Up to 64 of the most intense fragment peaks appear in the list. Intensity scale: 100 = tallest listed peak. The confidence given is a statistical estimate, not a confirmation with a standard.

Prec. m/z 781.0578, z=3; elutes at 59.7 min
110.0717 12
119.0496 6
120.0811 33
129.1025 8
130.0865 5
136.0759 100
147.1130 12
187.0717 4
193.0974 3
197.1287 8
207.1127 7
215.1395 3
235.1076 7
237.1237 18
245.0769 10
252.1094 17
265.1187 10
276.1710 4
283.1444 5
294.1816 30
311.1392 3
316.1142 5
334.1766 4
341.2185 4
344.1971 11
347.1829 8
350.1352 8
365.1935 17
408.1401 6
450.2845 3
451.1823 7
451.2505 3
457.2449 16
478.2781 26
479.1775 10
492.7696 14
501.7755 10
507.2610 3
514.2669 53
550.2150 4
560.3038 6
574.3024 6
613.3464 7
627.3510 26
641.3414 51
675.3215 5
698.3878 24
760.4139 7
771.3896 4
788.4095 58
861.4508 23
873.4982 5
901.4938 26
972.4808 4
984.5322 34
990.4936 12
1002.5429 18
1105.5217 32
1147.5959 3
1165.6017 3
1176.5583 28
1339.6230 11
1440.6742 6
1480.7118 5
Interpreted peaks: 147.1130 y1 +K, 294.1816 y2 +F, 457.2449 y3 +Y, 514.2669 y4 +G, 627.3510 y5 +I, 698.3878 y6 +A, 861.4508 y7 +Y, 990.4936 y8 +E, 1105.5217 y9 +D, 1176.5583 y10 +A, 1339.6230 y11 +Y, 1440.6742 y12 +T, 252.1094 b2 +HN, 365.1935 b3 +I, 478.2781 b4 +L, 641.3414 b5 +Y, 788.4095 b6 +F, 901.4938 b7 +L, 451.2505 b7 2+, 1002.5429 b8 +T, 501.7755 b8 2+, 1165.6017 b9 +Y, 1480.7118 b12 +ADE, 129.1025 y1-H2O, 130.0865 y1-NH3, 276.1710 y2-H2O, 972.4808 y8-H2O, 347.1829 b3-H2O, 771.3896 b6-NH3, 984.5322 b8-H2O, 492.7696 b8-H2O 2+, 1147.5959 b9-H2O, 574.3024 b9-H2O 2+, 450.2845 a4, 613.3464 a5, 760.4139 a6, 873.4982 a7, 187.0717 int. AD, 197.1287 int. LT-H2O, 207.1127 int. YA-CO, 215.1395 int. LT, 235.1076 int. YA, 237.1237 int. TY-CO, 245.0769 int. DE, 265.1187 int. TY, 283.1444 int. YF-CO, 311.1392 int. YF, 316.1142 int. ADE, 334.1766 int. IGY, 341.2185 int. NIL, 350.1352 int. YAD, 408.1401 int. DEY, 451.1823 int. TYAD, 479.1775 int. YADE, 110.0717 Imm-H, 120.0811 Imm-F, 136.0759 Imm-Y
Interpretation: HNILYFLTYADEYAIGYFK
Match confidence: confident, 99%
Mods: none
Chemical formula: C115H157N23O30
Matched intensity: 96%
Source protein: Histone acetyltransferase KAT2A (KAT2A, Q92830)
Position in protein: 605-623
Measured neutral mass: 2340.152 Da
Order not shown by the fragments: H1-N2

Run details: In terms of species, the sample is from Homo sapiens. Digestion protease: trypsin. Fragmented using HCD.